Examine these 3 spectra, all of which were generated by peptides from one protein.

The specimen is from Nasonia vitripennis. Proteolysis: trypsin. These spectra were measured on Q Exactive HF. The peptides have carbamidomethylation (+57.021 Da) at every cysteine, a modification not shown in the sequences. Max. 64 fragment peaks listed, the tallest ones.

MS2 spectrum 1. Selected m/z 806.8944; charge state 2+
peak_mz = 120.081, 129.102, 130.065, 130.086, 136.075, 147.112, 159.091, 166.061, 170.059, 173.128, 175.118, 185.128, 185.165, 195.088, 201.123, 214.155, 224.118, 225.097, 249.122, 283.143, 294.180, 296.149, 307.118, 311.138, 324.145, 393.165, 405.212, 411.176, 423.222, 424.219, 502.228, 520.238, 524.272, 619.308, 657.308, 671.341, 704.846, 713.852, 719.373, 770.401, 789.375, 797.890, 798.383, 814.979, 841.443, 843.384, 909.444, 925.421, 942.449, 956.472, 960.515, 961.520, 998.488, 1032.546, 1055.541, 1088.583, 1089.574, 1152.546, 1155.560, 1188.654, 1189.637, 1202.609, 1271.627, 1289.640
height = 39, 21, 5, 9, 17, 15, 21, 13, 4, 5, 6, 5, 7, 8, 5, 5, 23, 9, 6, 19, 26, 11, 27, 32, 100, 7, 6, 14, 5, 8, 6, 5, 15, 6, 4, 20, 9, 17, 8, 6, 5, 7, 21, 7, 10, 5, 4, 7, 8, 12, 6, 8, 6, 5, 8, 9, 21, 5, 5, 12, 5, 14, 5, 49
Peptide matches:
1. WHSFVDAVFTEFK - 99%
Marked peaks:
y_1 +K 147.112
y_2 +F 294.180
y_3 +E 423.222
y_4 +T 524.272
y_5 +F 671.341
y_6 +V 770.401
y_7 +A 841.443
y_8 +D 956.472
y_9 +V 1055.541
y_10 +F 1202.609
y_11 +S 1289.640
y_12^2 +H 713.852
b_2 +WH 324.145
b_3 +S 411.176
b_5 +FV 657.308
b_7 +DA 843.384
b_8 +V 942.449
y_1-H2O 129.102
y_1-NH3 130.086
y_3-H2O 405.212
y_11-H2O 1271.627
y_12-H2O^2 704.846
b_3-H2O 393.165
a_2 296.149
precursor-H2O^2 797.890
precursor-NH3^2 798.383
int. HS 225.097
int. FT 249.122
immonium F 120.081
immonium W 159.091

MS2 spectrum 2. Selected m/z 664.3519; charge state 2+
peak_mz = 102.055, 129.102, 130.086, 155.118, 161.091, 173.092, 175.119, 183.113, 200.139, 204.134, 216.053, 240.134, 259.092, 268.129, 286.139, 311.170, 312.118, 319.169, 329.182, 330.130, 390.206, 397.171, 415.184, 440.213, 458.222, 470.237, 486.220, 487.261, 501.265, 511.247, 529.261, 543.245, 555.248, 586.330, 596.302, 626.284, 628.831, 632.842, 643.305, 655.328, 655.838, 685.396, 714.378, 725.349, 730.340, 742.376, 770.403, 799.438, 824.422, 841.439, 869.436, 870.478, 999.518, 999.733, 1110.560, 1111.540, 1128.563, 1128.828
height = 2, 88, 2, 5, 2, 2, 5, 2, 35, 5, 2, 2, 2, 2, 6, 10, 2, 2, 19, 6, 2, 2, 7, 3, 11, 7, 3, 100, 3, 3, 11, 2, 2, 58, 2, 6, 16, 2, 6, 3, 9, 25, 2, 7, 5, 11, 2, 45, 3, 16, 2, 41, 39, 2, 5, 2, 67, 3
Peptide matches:
1. AKEEANVVPAGSR - 99%
Marked peaks:
y_1 +R 175.119
y_3 +GS 319.169
y_4 +A 390.206
y_5 +P 487.261
y_6 +V 586.330
y_7 +V 685.396
y_8 +N 799.438
y_9 +A 870.478
y_10 +E 999.518
y_11 +E 1128.563
y_12^2 +K 628.831
b_2 +AK 200.139
b_3 +E 329.182
b_4 +E 458.222
b_5 +A 529.261
b_6 +N 643.305
b_7 +V 742.376
b_8 +V 841.439
y_5-NH3 470.237
y_11-H2O 1110.560
y_11-NH3 1111.540
b_2-NH3 183.113
b_3-H2O 311.170
b_4-H2O 440.213
b_5-H2O 511.247
b_7-NH3 725.349
a_5 501.265
a_7 714.378
precursor-NH3^2 655.838
int. EE 259.092
int. EEA-H2O 312.118
int. EEA 330.130
immonium E 102.055

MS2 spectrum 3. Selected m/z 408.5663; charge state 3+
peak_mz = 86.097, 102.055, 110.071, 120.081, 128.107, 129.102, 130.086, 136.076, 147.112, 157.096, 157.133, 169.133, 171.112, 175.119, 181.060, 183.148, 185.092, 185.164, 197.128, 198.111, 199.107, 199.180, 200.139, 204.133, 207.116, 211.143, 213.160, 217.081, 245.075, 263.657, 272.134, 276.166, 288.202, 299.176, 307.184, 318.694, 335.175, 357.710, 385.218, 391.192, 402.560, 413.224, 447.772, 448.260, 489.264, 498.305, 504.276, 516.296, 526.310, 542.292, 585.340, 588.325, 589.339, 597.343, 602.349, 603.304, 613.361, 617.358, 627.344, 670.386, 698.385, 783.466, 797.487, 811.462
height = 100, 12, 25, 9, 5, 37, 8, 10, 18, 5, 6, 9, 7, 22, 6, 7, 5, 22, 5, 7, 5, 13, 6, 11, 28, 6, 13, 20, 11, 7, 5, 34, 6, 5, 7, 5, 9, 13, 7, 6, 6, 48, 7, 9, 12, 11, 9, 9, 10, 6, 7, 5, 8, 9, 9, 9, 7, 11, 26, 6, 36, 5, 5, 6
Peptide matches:
1. DRILEAIHTR - 99%
Marked peaks:
y_1 +R 175.119
y_2 +T 276.166
y_3 +H 413.224
y_3^2 207.116
y_4 +I 526.310
y_4^2 263.657
y_5 +A 597.343
y_5^2 299.176
b_2 +DR 272.134
b_3 +I 385.218
b_4 +L 498.305
b_5 +E 627.344
b_6 +A 698.385
b_7 +I 811.462
y_3-H2O^2 198.111
a_6 670.386
a_7 783.466
precursor-H2O^3 402.560
immonium L/I 86.097
immonium E 102.055
immonium H 110.071

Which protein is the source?
Tyrosinase copper-binding domain-containing protein (100116823, A0A7M6UVN2).

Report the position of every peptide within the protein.
AKEEANVVPAGSR (161-173), DRILEAIHTR (312-321), WHSFVDAVFTEFK (401-413).

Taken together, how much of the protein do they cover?
The protein has 691 residues and they cover 36 of them (5%).